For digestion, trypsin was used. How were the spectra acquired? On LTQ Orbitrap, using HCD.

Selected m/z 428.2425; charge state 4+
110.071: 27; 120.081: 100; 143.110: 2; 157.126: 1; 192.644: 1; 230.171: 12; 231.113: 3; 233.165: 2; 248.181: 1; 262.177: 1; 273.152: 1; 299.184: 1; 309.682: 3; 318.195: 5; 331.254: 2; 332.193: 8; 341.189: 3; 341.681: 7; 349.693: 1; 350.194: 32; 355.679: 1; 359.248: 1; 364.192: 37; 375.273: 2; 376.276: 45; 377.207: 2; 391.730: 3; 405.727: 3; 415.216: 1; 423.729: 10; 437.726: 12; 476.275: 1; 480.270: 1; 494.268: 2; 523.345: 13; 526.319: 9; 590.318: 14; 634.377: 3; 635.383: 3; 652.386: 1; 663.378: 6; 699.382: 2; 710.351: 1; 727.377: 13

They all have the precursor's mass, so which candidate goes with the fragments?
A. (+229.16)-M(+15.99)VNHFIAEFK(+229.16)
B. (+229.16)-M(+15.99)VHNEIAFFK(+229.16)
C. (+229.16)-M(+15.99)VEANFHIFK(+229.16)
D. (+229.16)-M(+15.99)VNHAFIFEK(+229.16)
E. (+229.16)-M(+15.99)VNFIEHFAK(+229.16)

Choice A, (+229.16)-M(+15.99)VNHFIAEFK(+229.16). Totals of matched b and y ions: 11 for A, 7 for B, 5 for C, 7 for D and 4 for E.

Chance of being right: 0.99
Peak annotations: y1 at 376.276 | y2 at 523.345 | y2²⁺ at 262.177 | y3 at 652.386 | b1 at 377.207 | b2 at 476.275 | b3 at 590.318 | b4 at 727.377 | b4²⁺ at 364.192 | b5²⁺ at 437.726 | b6²⁺ at 494.268 | y1-NH3 at 359.248 | y3-H2O at 634.377 | b3-CH4SO at 526.319 | b4-CH4SO at 663.378 | b4-NH3 at 710.351 | b4-NH3²⁺ at 355.679 | a4 at 699.382 | immonium H at 110.071 | immonium F at 120.081 | intact tag at 230.171